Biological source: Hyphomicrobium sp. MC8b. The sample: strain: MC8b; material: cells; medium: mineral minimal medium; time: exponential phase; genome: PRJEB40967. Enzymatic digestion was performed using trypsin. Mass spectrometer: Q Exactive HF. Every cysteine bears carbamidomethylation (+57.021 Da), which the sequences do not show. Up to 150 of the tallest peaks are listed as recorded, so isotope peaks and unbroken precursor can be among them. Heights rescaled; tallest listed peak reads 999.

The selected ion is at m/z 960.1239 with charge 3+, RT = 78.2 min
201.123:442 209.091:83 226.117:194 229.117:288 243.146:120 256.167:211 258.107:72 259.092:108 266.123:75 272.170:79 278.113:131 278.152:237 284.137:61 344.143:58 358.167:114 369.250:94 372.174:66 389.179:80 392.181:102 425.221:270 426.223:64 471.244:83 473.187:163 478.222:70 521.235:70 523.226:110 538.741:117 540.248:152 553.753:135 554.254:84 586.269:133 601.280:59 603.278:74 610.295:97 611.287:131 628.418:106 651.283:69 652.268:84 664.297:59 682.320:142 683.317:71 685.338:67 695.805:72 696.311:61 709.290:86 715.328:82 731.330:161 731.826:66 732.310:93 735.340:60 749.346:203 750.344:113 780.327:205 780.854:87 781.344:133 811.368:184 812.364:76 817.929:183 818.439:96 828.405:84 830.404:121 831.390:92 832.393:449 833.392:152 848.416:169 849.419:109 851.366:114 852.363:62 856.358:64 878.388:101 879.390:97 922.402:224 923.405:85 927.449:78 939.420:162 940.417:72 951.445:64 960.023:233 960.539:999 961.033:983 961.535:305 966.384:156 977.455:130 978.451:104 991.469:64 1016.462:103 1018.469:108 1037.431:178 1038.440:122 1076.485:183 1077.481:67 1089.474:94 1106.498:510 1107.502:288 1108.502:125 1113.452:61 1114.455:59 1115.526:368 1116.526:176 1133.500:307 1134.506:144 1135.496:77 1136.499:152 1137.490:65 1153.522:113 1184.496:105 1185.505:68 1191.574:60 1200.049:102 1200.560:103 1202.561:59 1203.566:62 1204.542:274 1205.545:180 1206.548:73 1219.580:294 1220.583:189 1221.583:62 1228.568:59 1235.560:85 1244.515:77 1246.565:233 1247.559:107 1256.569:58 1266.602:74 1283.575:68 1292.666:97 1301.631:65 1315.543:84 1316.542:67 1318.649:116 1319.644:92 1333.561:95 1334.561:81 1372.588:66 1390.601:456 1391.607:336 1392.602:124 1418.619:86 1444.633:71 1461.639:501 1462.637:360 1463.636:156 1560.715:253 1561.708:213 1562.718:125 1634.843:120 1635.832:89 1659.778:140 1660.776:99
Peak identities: y2 +MK 278.152, y3 +F 425.221, y4 +D 540.248, y5 +A 611.287, y6 +A 682.320, y7 +E 811.368, y8 +Q 939.420, y9 +H 1076.485, y9²⁺ 538.741, y10 +G 1133.500, y11 +A 1204.542, y13 +GE 1390.601, y13²⁺ 695.805, y14 +A 1461.639, y14²⁺ 731.330, y15 +V 1560.715, y15²⁺ 780.854, y16 +V 1659.778, y18²⁺ +EI 951.445, b2 +DL 229.117, b3 +Y 392.181, b6 +NKD 749.346, b7 +V 848.416, b8 +E 977.455, b9 +E 1106.498, b9²⁺ 553.753, b10 +I 1219.580, b10²⁺ 610.295, b11 +V 1318.649, y4-NH3 523.226, y8-NH3 922.402, y13-H2O 1372.588, b6-NH3 732.310, b7-NH3 831.390, b9-NH3 1089.474, b10-NH3 1202.561, b10-H2O²⁺ 601.280, b11-NH3 1301.631, a2 201.123, internal-NK 243.146, internal-QE 258.107, internal-EE 259.092, internal-HQ 266.123, internal-YN 278.113, internal-DVE 344.143, internal-EEI 372.174, internal-VEEI 471.244, internal-DVEE 473.187, internal-YNKD 521.235, y3 M+1 426.223, b9²⁺ M+1 554.254, y6 M+1 683.317, y13²⁺ M+1 696.311, y14²⁺ M+1 731.826, b6 M+1 750.344, y7 M+1 812.364, b7 M+1 849.419, y8-NH3 M+1 923.405, y8 M+1 940.417, b8 M+1 978.451, y9 M+1 1077.481, b9 M+1 1107.502, b9 M+2 1108.502, y10 M+1 1134.506, b10-NH3 M+1 1203.566, y11 M+1 1205.545, y11 M+2 1206.548, b10 M+1 1220.583, b10 M+2 1221.583, b11 M+1 1319.644, y13 M+1 1391.607, y13 M+2 1392.602, y14 M+1 1462.637, y14 M+2 1463.636, y15 M+1 1561.708, y15 M+2 1562.718, y16 M+1 1660.776
Match: DLYNKDVEEIVVAGEAGHQEAADFMK
Posterior probability: 99%
PTMs: none | Monoisotopic mass: 2877.3491 Da | Mass error: +0.3 ppm | Bonds covered: 20 of 25 | Precursor neutral mass: 2877.350 Da | Order taken from the database: D1-L2, N4-D6, G14-E15, M25-K26